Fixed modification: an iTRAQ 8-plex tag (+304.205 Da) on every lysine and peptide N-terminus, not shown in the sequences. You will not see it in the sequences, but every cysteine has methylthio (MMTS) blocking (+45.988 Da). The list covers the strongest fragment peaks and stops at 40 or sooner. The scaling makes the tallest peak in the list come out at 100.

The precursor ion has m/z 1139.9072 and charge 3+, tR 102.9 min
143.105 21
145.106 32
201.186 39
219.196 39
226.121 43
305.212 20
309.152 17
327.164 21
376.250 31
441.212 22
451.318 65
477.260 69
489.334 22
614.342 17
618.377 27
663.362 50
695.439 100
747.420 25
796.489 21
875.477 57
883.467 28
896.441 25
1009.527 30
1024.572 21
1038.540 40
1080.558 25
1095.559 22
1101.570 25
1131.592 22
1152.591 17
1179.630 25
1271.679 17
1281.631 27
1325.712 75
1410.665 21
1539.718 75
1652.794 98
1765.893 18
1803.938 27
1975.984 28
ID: ALEEQYGGEEELPQTNPGFNNTPFK 99%
Molecular formula: C138[13C]14H229N37[15N]2O50
Precursor neutral mass: 3416.700 Da
Order taken from the database: P13-N16, P17-F19, P23-F24
What each peak is: 305.212: whole tag | 327.164: internal-PQT | 376.250: b1 | 441.212: internal-PQTN | 451.318: y1 | 489.334: b2 | 618.377: b3 | 663.362: y9²⁺ | 695.439: y3 | 747.420: b4 | 796.489: y4 | 875.477: b5 | 883.467: y13²⁺ | 1024.572: y6 | 1038.540: b6 | 1095.559: b7 | 1152.591: b8 | 1281.631: b9 | 1325.712: y9 | 1410.665: b10 | 1539.718: b11 | 1652.794: b12

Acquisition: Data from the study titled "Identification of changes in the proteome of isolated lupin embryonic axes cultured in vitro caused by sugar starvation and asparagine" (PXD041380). Organisms in this study: Lupinus albus and Lupinus mutabilis. The study asks how sugar starvation and asparagine feeding change the proteome of lupin embryonic axes, with a focus on lipid breakdown, peroxisomes and autophagy. Embryonic axes of white lupin and Andean lupin were isolated from imbibed seeds and cultured for 96 h in the dark on Heller medium with or without 60 mM sucrose, each with or without 35 mM asparagine. Proteins were compared by multiplexed iTRAQ labelling in three independent experiments. Experimental condition: material: embryonic axes; time: 96 h in vitro culture; medium: Heller medium. Digest: trypsin. MS instrument: Q Exactive.